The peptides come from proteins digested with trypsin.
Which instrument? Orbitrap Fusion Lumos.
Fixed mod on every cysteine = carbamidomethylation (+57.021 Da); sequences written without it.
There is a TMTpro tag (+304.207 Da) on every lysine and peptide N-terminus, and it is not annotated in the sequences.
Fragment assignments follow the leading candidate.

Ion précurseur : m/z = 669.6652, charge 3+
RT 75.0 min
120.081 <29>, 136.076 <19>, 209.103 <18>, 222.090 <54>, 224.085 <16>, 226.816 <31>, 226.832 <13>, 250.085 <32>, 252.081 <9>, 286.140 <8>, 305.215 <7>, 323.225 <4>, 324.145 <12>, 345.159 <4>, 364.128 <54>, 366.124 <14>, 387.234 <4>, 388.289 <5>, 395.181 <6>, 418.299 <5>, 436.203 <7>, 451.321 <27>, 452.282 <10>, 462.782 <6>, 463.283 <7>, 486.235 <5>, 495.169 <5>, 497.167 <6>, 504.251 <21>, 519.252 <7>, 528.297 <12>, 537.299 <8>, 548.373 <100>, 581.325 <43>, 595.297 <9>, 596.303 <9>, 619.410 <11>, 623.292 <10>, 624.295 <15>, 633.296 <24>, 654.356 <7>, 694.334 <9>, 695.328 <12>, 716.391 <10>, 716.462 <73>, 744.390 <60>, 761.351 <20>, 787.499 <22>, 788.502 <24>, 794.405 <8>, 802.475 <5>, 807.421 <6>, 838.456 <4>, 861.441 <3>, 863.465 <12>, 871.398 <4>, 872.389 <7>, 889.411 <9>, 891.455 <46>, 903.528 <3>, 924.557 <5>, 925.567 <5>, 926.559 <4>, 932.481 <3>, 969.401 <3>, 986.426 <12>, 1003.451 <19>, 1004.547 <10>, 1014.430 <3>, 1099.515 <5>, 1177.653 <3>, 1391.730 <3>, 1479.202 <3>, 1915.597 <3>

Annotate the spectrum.
y4 at 504.251; y5 +E at 633.296; y6 +Q at 761.351; y7 +Q at 889.411; y8 +N at 1003.451; b1 +F at 452.282; b2 +E at 581.325; b3 +Y at 744.390; b4 +F at 891.455; b5 +L at 1004.547; y4-18 at 486.235; y7-18 at 871.398; y7-17 at 872.389; y7-18(2+) at 436.203; y8-17 at 986.426; y9-17 at 1099.515; a3 at 716.391; a4 at 863.465; immonium F at 120.081; immonium Y at 136.076; tag ion at 305.215

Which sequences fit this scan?
FEYFLNQQESQNR - 99%

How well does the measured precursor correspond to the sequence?
Since the calculated m/z is 669.6679, the error works out to -4.0 ppm.

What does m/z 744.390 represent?
Peak m/z 744.390 -> b3: the first 3 residues (FEY), charge 1+.

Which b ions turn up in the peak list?
b1, b2, b3, b4 and b5.